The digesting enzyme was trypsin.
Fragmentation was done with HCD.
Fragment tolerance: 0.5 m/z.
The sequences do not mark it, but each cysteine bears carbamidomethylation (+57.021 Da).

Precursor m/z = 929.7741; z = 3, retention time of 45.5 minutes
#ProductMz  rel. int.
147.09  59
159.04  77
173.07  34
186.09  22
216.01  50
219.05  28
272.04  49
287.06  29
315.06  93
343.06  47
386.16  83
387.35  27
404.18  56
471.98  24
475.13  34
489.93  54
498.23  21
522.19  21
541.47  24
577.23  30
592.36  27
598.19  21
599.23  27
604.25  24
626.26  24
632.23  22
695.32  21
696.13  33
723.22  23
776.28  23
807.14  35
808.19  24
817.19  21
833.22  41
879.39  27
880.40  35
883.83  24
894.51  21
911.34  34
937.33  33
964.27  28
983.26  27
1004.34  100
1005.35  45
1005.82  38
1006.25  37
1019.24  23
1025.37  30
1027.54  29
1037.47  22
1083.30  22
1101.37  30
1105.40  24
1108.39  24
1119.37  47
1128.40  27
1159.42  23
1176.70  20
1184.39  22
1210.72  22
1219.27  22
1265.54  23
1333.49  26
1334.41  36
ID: (+43.01)-GDVAFVKHQTVTQNTNGNNDEAWAK, probability 75%
Measured neutral mass: 2786.300 Da
Matched peaks:
ion	m/z
y1	147.09
W immonium	159.04
b2	216.01
a3	287.06
b3	315.06
b4 or y3-H2O	386.16
y3	404.18
y4	475.13
y5	604.25
b6	632.23
b14-NH3²⁺ or b14-H2O²⁺	776.28
y7	833.22
b8-H2O	879.39
b8-NH3	880.40
b16-NH3²⁺ or b16-H2O²⁺	883.83
y9	1004.34
y9+i	1005.35
b9	1025.37
y10-NH3	1101.37
y20²⁺	1128.40
y12	1333.49